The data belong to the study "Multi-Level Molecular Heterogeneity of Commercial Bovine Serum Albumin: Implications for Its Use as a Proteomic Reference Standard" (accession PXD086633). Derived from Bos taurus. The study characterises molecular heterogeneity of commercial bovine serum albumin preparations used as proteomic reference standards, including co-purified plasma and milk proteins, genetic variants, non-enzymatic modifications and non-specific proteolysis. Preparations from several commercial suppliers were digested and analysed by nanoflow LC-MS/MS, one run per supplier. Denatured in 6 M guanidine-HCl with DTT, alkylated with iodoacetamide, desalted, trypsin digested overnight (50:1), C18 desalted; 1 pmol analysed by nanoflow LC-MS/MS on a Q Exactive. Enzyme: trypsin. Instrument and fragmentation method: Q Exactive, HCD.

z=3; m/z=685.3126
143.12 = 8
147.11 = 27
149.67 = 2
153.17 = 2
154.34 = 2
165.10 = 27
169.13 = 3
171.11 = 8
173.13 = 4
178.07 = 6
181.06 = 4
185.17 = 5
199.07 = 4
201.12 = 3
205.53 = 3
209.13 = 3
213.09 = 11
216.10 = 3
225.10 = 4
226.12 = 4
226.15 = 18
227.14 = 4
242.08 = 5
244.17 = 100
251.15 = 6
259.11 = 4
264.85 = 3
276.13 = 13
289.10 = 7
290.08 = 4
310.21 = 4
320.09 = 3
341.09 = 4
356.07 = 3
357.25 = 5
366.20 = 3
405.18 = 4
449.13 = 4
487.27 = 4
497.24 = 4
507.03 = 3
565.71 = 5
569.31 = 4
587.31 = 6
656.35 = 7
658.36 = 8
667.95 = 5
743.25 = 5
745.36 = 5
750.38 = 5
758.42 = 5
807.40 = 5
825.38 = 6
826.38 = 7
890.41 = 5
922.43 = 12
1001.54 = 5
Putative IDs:
1. FQEC(cam)C(cam)QAEDKGAC(cam)LLPK	confident
PTMs: carbamidomethylation on C4, carbamidomethylation on C5 and carbamidomethylation on C13
Calculated mass: 2052.9067 Da
Intensity explained: 50%
Bond coverage: 8 of 16
Protein: Albumin (ALB, P02769)
Position in protein: 188-204
Species: Bos taurus
Observed mass: 2052.916 Da
Residues whose order the peaks leave open: F1-Q2, C5-E8, D9-K10, G11-L14
Peaks accounted for: 147.11 y1, 244.17 y2, 357.25 y3, 758.42 y7, 1001.54 y9, 745.36 y13++, 825.38 y14++, 276.13 b2, 405.18 b3, 226.15 y2-H2O, 227.14 y2-NH3, 656.35 y12-H2O++, 259.11 b2-NH3, 289.10 internal C(cam)Q, 290.08 internal EC(cam), 449.13 internal C(cam)C(cam)Q